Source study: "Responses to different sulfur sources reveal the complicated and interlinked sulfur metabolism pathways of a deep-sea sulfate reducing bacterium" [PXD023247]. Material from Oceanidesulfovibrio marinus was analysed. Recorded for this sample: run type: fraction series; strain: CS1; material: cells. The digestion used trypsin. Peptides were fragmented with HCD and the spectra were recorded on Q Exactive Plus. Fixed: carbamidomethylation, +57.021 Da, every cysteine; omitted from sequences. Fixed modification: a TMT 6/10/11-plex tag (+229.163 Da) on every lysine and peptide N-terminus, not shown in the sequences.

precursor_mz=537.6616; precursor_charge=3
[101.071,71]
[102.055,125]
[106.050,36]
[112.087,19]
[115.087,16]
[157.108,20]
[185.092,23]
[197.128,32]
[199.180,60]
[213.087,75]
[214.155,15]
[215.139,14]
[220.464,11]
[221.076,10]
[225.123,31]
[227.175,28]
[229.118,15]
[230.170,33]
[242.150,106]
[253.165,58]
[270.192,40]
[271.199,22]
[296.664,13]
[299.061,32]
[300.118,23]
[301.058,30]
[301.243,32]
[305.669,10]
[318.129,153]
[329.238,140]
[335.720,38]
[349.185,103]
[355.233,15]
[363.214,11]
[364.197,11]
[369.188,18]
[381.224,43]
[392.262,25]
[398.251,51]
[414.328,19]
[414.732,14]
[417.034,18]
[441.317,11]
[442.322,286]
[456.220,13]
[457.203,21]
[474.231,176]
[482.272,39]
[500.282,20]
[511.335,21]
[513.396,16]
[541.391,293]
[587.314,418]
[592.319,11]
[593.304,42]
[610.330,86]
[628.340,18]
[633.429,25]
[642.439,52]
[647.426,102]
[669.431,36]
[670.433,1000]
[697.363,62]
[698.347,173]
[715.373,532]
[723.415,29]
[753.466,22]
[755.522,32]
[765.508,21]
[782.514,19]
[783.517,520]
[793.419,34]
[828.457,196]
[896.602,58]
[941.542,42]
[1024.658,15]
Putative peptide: VIVELLQLRPDS, secure
Modifications: only the fixed ones | Chemical formula: C70[13C]4H128N17[15N]O21 | Error: +1.5 ppm | Intensity explained: 87% | Bonds covered: 11 of 11 | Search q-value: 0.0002
Assignments: 106.050 y1+ | 221.076 y2+ | 318.129 y3+ | 474.231 y4+ | 587.314 y5+ | 715.373 y6+ | 828.457 y7+ | 414.732 y7++ | 941.542 y8+ | 329.238 b1+ | 442.322 b2+ | 541.391 b3+ | 670.433 b4+ | 783.517 b5+ | 896.602 b6+ | 1024.658 b7+ | 647.426 b9++ | 753.466 b11++ | 300.118 y3-H2O+ | 456.220 y4-H2O+ | 457.203 y4-NH3+ | 697.363 y6-H2O+ | 698.347 y6-NH3+ | 349.185 y6-H2O++ | 765.508 b5-H2O+ | 301.243 a1+ | 414.328 a2+ | 513.396 a3+ | 642.439 a4+ | 755.522 a5+ | 185.092 internal-PD-CO | 199.180 internal-LL-CO | 213.087 internal-PD | 214.155 internal-LQ-CO | 227.175 internal-LL | 229.118 internal-VE | 242.150 internal-LQ | 270.192 internal-LR | 355.233 internal-LLQ | 369.188 internal-RPD | 398.251 internal-QLR | 482.272 internal-LRPD | 511.335 internal-LQLR | 101.071 Imm-Q | 102.055 Imm-E | 112.087 Imm-R-NH3 | 230.170 cleaved tag